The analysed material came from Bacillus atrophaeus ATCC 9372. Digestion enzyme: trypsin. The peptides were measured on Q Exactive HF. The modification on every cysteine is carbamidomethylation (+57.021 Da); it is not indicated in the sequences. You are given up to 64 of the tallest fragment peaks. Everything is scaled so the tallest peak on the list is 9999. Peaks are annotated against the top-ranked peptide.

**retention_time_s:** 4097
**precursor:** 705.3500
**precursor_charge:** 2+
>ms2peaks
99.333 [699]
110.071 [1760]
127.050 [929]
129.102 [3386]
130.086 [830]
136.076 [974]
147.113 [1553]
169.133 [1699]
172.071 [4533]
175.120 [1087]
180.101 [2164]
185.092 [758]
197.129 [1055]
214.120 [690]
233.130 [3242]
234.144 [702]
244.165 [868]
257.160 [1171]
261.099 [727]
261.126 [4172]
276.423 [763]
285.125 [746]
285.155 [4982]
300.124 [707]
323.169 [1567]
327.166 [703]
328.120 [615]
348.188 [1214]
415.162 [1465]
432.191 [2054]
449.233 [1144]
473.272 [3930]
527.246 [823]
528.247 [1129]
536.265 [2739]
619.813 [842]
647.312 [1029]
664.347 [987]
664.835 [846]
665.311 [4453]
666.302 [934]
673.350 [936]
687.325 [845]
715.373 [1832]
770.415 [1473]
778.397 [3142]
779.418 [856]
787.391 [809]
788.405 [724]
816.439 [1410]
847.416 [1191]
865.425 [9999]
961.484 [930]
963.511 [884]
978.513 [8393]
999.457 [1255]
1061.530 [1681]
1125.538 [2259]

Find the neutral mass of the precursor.
By the relation M = (m/z − 1.00728) × 2, M is 1408.685 Da.

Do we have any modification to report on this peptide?
Affirmative: oxidation on M4.

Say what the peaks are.
147.113	y1 +K
234.144	y2 +S
348.188	y3 +N
449.233	y4 +T
536.265	y5 +S
665.311	y6 +E
778.397	y7 +L
865.425	y8 +S
978.513	y9 +L
1125.538	y10 +M[Oxidation]
619.813	y11^2+ +L
172.071	b2 +GN
285.155	b3 +L
432.191	b4 +M[Oxidation]
129.102	y1-H2O
130.086	y1-NH3
647.312	y6-H2O
847.416	y8-H2O
415.162	b4-NH3
528.247	b5-NH3
257.160	a3
673.350	precursor-CH4SO^2+
233.130	int. LM[Oxidation]-CO
261.126	int. LM[Oxidation]

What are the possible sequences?
GNLM[Oxidation]LSLESTNSK
Match confidence: confident